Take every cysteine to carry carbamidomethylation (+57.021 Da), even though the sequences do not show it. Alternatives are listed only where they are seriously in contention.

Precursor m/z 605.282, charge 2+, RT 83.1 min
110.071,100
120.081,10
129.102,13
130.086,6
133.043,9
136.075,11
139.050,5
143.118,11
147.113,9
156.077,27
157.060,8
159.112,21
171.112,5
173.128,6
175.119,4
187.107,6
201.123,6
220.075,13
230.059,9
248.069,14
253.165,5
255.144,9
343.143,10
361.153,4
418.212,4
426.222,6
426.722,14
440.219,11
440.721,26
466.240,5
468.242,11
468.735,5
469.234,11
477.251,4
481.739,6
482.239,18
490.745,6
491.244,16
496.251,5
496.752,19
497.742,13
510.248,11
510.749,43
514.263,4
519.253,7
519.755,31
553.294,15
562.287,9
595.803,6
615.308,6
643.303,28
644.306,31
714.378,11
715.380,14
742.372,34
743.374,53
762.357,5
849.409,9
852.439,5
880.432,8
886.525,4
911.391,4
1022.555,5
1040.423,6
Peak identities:
- y1 +H, 156.077
- y2 +V, 255.144
- y3 +Y, 418.212
- y8, 849.409
- b2 +CS, 248.069
- b3 +I, 361.153
- b2-H2O, 230.059
- b3-H2O, 343.143
- a1, 133.043
- a2, 220.075
- imm(H), 110.071
- imm(Y), 136.075
First choice: CSISSLGSYVH
Confidence: 99%
Modified residues: only the fixed ones; Formula: C51H80N14O18S; Theoretical neutral mass: 1208.5496 Da; Matched intensity: 26%; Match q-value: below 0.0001; Protein: DNA repair protein RAD50 (Rad50, P70388); Precursor neutral mass: 1208.549 Da; Order not shown by the fragments: C1-S2, S4-S8

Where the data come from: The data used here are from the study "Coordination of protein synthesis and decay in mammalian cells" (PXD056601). Organism of origin: Mus musculus. Peptides were produced with trypsin as the protease. Measured on Orbitrap Exploris 480 (HCD).